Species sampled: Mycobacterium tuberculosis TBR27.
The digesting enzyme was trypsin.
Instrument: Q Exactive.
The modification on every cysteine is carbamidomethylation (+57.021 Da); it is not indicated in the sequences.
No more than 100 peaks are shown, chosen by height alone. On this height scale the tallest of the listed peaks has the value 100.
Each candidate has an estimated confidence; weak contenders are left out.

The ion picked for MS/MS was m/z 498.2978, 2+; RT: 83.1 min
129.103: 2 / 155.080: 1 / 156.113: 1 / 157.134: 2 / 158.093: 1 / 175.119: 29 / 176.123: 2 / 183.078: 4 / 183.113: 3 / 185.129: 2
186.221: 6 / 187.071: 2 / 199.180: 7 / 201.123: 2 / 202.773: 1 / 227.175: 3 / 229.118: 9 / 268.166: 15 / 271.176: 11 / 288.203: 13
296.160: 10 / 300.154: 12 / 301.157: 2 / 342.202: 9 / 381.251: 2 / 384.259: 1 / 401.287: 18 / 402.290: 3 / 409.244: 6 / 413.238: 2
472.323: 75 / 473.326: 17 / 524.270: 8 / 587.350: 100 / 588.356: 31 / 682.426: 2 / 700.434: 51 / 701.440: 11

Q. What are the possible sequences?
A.
1. [Gln->pyro-Glu]-QAILDALIR - 99%

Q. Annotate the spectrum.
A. a2 155.080; int. AI-CO 157.134; y1-NH3 158.093; y1 175.119; y1 M+1 176.123; b2 183.078; int. AI 185.129; int. DA 187.071; int. IL-CO 199.180; int. LD-CO 201.123; int. IL 227.175; int. LD 229.118; a3 268.166; y2-NH3 271.176; y2 288.203; b3 296.160; int. LDA 300.154; int. LDA M+1 301.157; int. ILD 342.202; a4 381.251; y3-NH3 384.259; y3 401.287; y3 M+1 402.290; b4 409.244; int. AILD 413.238; y4 472.323; y4 M+1 473.326; b5 524.270; y5 587.350; y5 M+1 588.356; y6-H2O 682.426; y6 700.434; y6 M+1 701.440

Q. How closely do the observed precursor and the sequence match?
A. Against the calculated m/z of 498.2978, the error is -0.1 ppm.